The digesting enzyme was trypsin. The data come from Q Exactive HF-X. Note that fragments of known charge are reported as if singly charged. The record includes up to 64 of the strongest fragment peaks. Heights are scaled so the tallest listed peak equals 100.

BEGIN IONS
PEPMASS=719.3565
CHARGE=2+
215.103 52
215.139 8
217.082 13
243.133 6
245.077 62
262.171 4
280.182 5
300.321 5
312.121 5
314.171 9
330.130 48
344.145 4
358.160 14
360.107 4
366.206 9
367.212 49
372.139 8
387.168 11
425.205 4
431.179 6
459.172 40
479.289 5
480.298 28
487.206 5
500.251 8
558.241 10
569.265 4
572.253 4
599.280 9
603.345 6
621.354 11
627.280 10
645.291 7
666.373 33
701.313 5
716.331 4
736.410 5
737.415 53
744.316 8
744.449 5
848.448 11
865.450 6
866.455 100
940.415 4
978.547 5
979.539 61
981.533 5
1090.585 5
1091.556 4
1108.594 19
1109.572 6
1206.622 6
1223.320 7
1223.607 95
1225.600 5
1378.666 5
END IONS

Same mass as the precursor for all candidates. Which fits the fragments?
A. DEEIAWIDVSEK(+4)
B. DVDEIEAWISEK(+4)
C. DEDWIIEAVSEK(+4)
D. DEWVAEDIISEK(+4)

B

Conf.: 99%
Peak assignments: 215.103 -> b2; 215.139 -> EI-CO internal; 217.082 -> SE internal; 243.133 -> EI internal; 245.077 -> DE internal; 262.171 -> y2-H2O; 280.182 -> y2; 312.121 -> b3-H2O; 314.171 -> IEA internal; 330.130 -> b3; 344.145 -> VDE internal; 358.160 -> DEI internal; 367.212 -> y3; 387.168 -> EAW internal; 431.179 -> a4; 459.172 -> b4; 480.298 -> y4; 487.206 -> DEIE internal; 500.251 -> IEAW internal; 572.253 -> b5; 666.373 -> y5; 737.415 -> y6; 848.448 -> y7-H2O; 866.455 -> y7; 940.415 -> b8-H2O; 979.539 -> y8; 1090.585 -> y9-H2O; 1091.556 -> y9-NH3; 1108.594 -> y9; 1223.607 -> y10